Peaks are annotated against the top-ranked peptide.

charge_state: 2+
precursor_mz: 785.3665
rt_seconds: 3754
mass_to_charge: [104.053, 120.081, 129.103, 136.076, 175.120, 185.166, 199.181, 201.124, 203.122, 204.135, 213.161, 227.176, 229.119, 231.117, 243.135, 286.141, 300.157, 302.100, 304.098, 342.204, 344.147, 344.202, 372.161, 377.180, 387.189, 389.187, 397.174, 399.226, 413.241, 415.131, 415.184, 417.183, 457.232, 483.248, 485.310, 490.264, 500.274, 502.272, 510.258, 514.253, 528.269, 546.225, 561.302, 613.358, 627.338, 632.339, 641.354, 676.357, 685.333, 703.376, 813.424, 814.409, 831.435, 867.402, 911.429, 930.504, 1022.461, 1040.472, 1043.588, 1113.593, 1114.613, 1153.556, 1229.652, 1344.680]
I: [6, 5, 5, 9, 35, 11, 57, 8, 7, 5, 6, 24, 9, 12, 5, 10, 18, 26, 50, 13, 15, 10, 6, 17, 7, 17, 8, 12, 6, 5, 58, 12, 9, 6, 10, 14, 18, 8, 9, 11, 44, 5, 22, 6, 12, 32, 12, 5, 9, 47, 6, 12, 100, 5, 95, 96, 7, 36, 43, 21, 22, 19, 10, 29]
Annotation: {"104.053": "imm. M", "120.081": "imm. F", "136.076": "imm. Y", "175.120": "y1", "286.141": "internal GDL", "304.098": "b3", "389.187": "a4", "399.226": "internal GDLL", "417.183": "b4", "685.333": "y5", "867.402": "b8-H2O", "911.429": "y7", "1022.461": "y8-H2O", "1040.472": "y8", "1153.556": "y9"}
Possible peptides:
  MGDLLEPEYFAER (secure)
Mods: none; Molecular formula: C70H104N16O23S; Theoretical neutral mass: 1568.7181 Da; Precursor error: +0.2 ppm; Explained intensity: 26%; Bonds covered: 6 of 12; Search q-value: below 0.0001
Probably mixed in: ILDDALVQAAALSDR (2+), giving b2 227.176, b3 342.204, y3 377.180, b4 457.232, y4 490.264, b5 528.269, y5 561.302, y6 632.339, b6 641.354, y7 703.376, y8 831.435, y9 930.504, y10 1043.588, y12 1229.652, y13 1344.680

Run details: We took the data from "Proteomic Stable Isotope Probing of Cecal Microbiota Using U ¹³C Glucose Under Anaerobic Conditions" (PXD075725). Recorded for this sample: organism: mouse cecal microbiota; treatment: 100% U-13C glucose labelling; medium: deoxygenated M9 medium with 0.3 g/L sodium thioglycolate; setting: anaerobic incubation. Digest: trypsin. Fragmentation by HCD; spectra measured on Orbitrap Fusion Lumos.